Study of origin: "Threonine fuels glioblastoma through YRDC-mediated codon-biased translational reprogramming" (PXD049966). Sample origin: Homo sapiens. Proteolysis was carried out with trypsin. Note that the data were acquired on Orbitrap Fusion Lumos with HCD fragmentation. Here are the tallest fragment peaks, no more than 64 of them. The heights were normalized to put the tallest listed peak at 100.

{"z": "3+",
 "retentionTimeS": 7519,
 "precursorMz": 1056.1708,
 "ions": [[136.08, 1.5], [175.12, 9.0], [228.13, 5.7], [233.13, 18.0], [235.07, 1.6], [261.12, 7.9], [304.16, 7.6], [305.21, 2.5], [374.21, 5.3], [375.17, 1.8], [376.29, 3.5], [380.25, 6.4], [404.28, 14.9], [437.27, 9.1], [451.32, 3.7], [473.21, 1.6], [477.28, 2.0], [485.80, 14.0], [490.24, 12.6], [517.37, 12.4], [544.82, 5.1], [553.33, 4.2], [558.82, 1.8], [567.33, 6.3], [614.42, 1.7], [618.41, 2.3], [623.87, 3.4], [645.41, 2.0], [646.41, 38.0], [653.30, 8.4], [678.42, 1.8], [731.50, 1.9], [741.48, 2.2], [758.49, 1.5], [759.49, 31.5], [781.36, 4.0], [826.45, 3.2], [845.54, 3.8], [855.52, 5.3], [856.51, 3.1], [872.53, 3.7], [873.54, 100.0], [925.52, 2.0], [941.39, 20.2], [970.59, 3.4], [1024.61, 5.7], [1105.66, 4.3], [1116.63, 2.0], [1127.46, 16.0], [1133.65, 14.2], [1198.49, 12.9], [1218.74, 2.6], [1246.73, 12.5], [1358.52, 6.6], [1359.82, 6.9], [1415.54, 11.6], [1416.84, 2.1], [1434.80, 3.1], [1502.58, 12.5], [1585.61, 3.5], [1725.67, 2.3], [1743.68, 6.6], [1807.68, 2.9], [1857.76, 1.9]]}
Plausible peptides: {"[TMTpro]-VIEINPYLLGTM[Oxidation]SGC[Carbamidomethyl]AADC[Carbamidomethyl]QYWER": "firm, 99%"}
Mods: a TMTpro tag on the N-terminus, oxidation on M12, carbamidomethylation on C15 and carbamidomethylation on C19
Elemental formula: C132[13C]7H213N33[15N]2O43S3
Calculated mass: 3165.4894 Da
Mass error: +0.4 ppm
Cleavages seen: 21 of 23
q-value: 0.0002
Protein: Proteasome subunit beta type-8 (PSMB8, P28062)
Protein's organism: Homo sapiens
Order taken from the database: T11-M12, A17-D18
Fragment assignments: 873.54 = b(5); 646.41 = b(3); 759.49 = b(4); 941.39 = y(6); 233.13 = internal PY-28; 1127.46 = y(8); 404.28 = b(1); 1133.65 = b(7); 1198.49 = y(9); 490.24 = y(3); 1246.73 = b(8); 1502.58 = y(12); 517.37 = b(2); 1415.54 = y(11); 175.12 = y(1); 653.30 = y(4); 261.12 = internal PY; 304.16 = y(2); 1359.82 = b(9); 1743.68 = y(15)-64; 1358.52 = y(10); 228.13 = internal IN; 374.21 = internal PYL; 855.52 = b(5)-18; 1105.66 = a(7); 781.36 = y(5); 845.54 = a(5); 376.29 = a(1); 1585.61 = y(13)-64; 970.59 = b(6); 856.51 = b(5)-17; 1807.68 = y(15); 1218.74 = a(8); 305.21 = intact tag; 618.41 = a(3); 741.48 = b(4)-18; 1416.84 = b(10); 1116.63 = b(7)-17; 731.50 = a(4); 375.17 = internal NPY; 473.21 = y(3)-17; 235.07 = internal M[Oxidation]S; 136.08 = imm(Y)